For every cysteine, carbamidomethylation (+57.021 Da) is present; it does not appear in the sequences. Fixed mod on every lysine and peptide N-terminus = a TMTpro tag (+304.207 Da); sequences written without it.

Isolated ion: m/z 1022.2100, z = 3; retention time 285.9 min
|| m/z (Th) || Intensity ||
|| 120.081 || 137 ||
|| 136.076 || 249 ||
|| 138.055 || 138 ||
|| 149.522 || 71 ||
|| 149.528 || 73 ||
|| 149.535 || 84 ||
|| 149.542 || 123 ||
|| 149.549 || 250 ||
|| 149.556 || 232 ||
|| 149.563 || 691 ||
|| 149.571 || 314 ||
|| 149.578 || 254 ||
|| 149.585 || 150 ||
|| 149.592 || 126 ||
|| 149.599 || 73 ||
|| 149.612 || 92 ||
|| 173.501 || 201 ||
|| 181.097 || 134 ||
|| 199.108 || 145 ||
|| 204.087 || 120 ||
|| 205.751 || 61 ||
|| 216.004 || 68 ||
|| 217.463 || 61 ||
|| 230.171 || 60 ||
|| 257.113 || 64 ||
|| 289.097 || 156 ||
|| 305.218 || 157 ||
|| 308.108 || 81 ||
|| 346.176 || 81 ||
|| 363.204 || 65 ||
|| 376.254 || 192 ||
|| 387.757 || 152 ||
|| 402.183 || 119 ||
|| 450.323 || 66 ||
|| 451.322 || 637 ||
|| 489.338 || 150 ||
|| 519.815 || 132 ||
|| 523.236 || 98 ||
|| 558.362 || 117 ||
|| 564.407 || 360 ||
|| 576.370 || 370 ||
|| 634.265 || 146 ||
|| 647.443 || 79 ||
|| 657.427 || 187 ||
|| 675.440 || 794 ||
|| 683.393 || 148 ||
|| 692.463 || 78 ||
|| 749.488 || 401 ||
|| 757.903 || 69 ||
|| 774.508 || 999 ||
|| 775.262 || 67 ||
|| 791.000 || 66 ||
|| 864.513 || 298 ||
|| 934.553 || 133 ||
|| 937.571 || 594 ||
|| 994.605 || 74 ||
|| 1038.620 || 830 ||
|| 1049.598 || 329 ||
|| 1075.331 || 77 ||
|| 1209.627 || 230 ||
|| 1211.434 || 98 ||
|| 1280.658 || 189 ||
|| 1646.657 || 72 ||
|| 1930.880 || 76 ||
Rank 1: ALSVVYTPTFCQLACGQDGQLK
ID confidence: 99%
Modified residues: only the fixed ones | Elemental formula: C123[13C]14H220N30[15N]4O40S2 | Calculated monoisotopic mass: 3063.6019 Da | Mass error: +2.1 ppm | Bond coverage: 15 of 21 | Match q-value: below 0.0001 | From protein: Ribonucleoprotein PTB-binding 1 (Raver1, Q9CW46)
Fragment annotation: 774.508 is b5; 1038.620 is b7; 675.440 is b4; 451.322 is y1; 937.571 is b6; 749.488 is y4; 576.370 is b3; 564.407 is y2; 1049.598 is y7; 864.513 is y5; 136.076 is imm Y; 1209.627 is y8; 376.254 is b1; 1280.658 is y9; 657.427 is b4-H2O; 305.218 is tag ion; 289.097 is internal-CQ; 489.338 is b2; 634.265 is internal-PTFCQ; 199.108 is internal-TP; 120.081 is imm F; 181.097 is internal-TP-H2O; 402.183 is internal-CQL; 558.362 is b3-H2O; 346.176 is internal-PTF; 308.108 is internal-FC; 647.443 is a4; 692.463 is y3

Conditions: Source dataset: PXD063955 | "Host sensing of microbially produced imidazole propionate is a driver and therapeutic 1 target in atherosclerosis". Sample organism: Mus musculus. Proteolysis was carried out with trypsin. The instrument in this experiment was Orbitrap Fusion; ions were fragmented by HCD.